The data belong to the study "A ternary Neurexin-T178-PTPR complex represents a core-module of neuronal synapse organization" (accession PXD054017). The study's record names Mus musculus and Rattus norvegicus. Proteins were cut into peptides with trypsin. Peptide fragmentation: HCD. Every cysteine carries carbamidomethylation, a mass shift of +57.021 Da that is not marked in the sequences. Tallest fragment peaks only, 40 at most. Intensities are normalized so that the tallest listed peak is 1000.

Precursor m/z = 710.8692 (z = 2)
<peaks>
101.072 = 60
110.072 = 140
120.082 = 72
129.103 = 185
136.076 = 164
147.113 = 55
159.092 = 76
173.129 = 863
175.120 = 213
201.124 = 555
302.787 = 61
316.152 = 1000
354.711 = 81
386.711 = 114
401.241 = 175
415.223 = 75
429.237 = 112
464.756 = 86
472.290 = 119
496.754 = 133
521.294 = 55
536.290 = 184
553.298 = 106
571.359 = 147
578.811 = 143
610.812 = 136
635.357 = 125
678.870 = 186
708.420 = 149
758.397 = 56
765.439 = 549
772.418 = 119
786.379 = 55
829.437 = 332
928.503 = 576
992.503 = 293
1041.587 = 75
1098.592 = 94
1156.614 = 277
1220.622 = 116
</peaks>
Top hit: TVDIYGHVTLM(+15.99)R [very high, 99%]
Modifications: oxidation on M11; Elemental formula: C62H101N17O19S; Calculated monoisotopic mass: 1419.7180 Da; Mass error: +4.1 ppm; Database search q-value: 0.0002; Neutral mass: 1419.724 Da
Ion assignments: {"110.072": "imm(H)", "136.076": "imm(Y)", "173.129": "a2", "175.120": "y1", "201.124": "b2", "316.152": "b3", "354.711": "y6-CH4SO++", "386.711": "y6++", "401.241": "a4", "415.223": "y7++", "429.237": "b4", "464.756": "y8-CH4SO++", "472.290": "y4-CH4SO", "496.754": "y8++", "521.294": "y9-CH4SO++", "536.290": "y4", "553.298": "y9++", "571.359": "y5-CH4SO", "578.811": "y10-CH4SO++", "610.812": "y10++", "635.357": "y5", "678.870": "prec-CH4SO++", "708.420": "y6-CH4SO", "765.439": "y7-CH4SO", "772.418": "y6", "786.379": "b7", "829.437": "y7", "928.503": "y8-CH4SO", "992.503": "y8", "1041.587": "y9-CH4SO", "1156.614": "y10-CH4SO", "1220.622": "y10"}